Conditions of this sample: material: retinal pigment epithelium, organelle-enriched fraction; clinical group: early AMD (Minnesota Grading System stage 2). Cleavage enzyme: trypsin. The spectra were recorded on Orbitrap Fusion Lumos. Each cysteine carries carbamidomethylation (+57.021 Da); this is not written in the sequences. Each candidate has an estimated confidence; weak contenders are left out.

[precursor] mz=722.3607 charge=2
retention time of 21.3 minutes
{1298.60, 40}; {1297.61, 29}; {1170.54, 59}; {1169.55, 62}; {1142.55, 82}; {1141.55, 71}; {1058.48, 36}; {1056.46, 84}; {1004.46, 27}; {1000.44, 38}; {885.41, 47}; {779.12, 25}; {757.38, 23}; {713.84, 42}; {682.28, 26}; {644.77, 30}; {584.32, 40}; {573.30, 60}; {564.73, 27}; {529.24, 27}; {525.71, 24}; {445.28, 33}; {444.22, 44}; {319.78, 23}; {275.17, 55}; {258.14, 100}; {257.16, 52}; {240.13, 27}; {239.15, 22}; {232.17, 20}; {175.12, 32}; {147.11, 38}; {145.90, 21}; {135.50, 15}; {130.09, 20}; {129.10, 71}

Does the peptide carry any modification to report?
Nope.

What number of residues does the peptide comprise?
A total of 13 residues.

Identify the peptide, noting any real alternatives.
TGERPSQENGIQK (near certain, 99%)

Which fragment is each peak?
y1 +K at 147.11 | y2 +Q at 275.17 | y4 +GI at 445.28 | b4 at 444.22 | b8 at 885.41 | b10 +NG at 1056.46 | b11 +I at 1169.55 | b12 +Q at 1297.61 | y1-H2O at 129.10 | y1-NH3 at 130.09 | y2-H2O at 257.16 | y2-NH3 at 258.14 | p-NH3++ at 713.84

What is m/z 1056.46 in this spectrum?
The peak at m/z 1056.46 is the ion b10, which here means the first 10 residues (TGERPSQENG), charge 1+.

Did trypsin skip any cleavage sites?
No missed cleavages.

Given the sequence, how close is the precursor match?
Theoretical m/z = 722.3630, thus error = -3.1 ppm.